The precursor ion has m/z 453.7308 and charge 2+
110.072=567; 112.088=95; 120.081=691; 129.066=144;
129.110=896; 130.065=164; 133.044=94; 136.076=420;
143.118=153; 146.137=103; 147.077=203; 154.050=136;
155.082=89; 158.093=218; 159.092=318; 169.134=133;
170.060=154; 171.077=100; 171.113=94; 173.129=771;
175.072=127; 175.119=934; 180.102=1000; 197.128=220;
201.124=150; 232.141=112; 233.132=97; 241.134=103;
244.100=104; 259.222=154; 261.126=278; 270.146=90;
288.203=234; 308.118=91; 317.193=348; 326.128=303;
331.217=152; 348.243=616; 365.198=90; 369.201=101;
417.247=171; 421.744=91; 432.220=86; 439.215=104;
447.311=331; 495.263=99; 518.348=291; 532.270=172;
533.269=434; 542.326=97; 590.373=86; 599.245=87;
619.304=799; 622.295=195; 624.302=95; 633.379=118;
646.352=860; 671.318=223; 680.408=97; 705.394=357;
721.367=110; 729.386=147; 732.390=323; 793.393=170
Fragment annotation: 175.119 -> y(1), 288.203 -> y(2), 417.247 -> y(3), 532.270 -> y(4), 619.304 -> y(5), 732.390 -> y(6), 175.072 -> b(2), 158.093 -> y(1)-NH3, 270.146 -> b(3)-H2O, 147.077 -> a(2), 112.088 -> imm R-NH3
Peptide: SSLSDELR
Confidence in the match: almost certain
PTMs: none
Formula: C36H63N11O16
Mass error: +1.8 ppm
Matched intensity: 21%
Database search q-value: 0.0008
Source protein: ARF GTPase-activating protein GIT1 (GIT1, Q9Y2X7)
Protein positions: 448-455
Species: Homo sapiens
Measured neutral mass: 905.447 Da

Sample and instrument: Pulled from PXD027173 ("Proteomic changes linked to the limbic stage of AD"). Sample organism: Homo sapiens. Sample conditions: material: brain tissue, entorhinal cortex; clinical group: Alzheimer's disease (Braak stage III-IV); extract: NAS-d3 chemical acetylation, unenriched peptides (global proteome and acetylome). Enzyme: trypsin. Acquisition details: instrument Q Exactive HF, fragmentation HCD.